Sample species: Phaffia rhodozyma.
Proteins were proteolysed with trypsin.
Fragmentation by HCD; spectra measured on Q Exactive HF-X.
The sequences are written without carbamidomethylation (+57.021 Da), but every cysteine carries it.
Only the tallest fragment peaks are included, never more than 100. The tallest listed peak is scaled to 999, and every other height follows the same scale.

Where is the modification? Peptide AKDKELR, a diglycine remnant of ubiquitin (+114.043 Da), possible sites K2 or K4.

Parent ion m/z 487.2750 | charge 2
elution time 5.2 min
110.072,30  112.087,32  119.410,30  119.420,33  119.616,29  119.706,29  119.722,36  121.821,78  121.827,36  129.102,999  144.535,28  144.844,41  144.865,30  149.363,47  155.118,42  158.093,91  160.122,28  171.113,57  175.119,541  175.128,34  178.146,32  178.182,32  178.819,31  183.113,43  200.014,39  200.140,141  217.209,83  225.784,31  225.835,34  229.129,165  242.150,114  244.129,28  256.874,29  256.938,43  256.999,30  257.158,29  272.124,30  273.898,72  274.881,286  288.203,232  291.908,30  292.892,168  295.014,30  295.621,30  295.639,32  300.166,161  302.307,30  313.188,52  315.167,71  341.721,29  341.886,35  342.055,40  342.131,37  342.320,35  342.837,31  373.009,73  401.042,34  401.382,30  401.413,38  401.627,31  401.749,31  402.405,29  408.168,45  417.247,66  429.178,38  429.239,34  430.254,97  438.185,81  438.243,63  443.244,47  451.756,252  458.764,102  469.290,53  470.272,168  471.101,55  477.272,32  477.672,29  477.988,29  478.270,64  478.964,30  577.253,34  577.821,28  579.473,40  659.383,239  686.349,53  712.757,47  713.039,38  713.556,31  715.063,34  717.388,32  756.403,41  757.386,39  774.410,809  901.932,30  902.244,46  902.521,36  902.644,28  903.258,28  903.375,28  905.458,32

It is K4, and not K2, that fits b2 at 200.140, y4 at 659.383 and y5 at 774.410. The modification is located at K4, i.e. AKDK[+114.0429]ELR.

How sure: very high
Matched peaks: 112.087 = Imm-R-NH3; 158.093 = y1-NH3; 175.119 = y1; 183.113 = b2-NH3; 200.140 = b2; 288.203 = y2; 315.167 = b3; 417.247 = y3; 443.244 = y6-NH3(2+); 451.756 = y6(2+); 478.270 = p-H2O(2+); 659.383 = y4; 686.349 = b5; 756.403 = y5-H2O; 757.386 = y5-NH3; 774.410 = y5